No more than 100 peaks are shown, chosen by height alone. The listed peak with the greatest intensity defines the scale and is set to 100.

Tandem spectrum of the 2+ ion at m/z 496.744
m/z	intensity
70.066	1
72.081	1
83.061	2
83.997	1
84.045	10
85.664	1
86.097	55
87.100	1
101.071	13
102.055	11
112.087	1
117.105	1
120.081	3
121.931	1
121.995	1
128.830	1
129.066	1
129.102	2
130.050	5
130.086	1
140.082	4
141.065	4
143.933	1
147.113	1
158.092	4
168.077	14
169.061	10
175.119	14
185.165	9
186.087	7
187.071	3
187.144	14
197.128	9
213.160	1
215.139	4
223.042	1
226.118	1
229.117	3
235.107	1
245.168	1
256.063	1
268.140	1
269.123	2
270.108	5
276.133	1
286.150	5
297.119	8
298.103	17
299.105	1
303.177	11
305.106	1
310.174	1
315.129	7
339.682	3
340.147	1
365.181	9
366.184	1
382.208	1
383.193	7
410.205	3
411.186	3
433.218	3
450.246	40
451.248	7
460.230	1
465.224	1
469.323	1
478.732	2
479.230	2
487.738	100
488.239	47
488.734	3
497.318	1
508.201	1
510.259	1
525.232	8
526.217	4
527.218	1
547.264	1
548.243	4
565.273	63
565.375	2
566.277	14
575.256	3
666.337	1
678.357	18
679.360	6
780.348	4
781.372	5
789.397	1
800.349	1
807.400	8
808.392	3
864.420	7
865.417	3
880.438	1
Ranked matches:
* QGEIDFQR [near certain, 99%]
Modifications: none
Formula: C42H65N13O15
Share of listed intensity explained: 81%
Bonds covered: 7 of 7
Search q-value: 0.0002
Precursor neutral mass: 991.473 Da
Peak assignments: immonium E-H2O at 84.045, immonium L/I at 86.097, immonium L/I M+1 at 87.100, a_1 at 101.071, immonium E at 102.055, immonium R-NH3 at 112.087, immonium F at 120.081, a_2 at 158.092, b_2-H2O at 168.077, b_2-NH3 at 169.061, y_1 at 175.119, b_2 at 186.087, internal-GE at 187.071, internal-ID at 229.117, internal-FQ at 276.133, y_2-NH3 at 286.150, b_3-H2O at 297.119, b_3-NH3 at 298.103, b_3-NH3 M+1 at 299.105, y_2 at 303.177, b_3 at 315.129, y_5++ at 339.682, b_4-H2O at 410.205, b_4-NH3 at 411.186, y_3-NH3 at 433.218, y_3 at 450.246, y_3 M+1 at 451.248, prec-H2O++ at 487.738, prec-H2O++ M+1 at 488.239, b_5-H2O at 525.232, b_5-NH3 at 526.217, b_5-NH3 M+1 at 527.218, y_4-H2O at 547.264, y_4-NH3 at 548.243, y_4 at 565.273, y_4 M+1 at 566.277, y_5 at 678.357, y_5 M+1 at 679.360, y_6 at 807.400, y_7 at 864.420, y_7 M+1 at 865.417

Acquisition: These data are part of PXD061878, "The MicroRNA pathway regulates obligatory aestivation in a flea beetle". The sample material stems from Psylliodes chrysocephalus. Experimental condition: material: whole body, adult females (pool of 4). Digest: trypsin. Instrument: Q Exactive, HCD.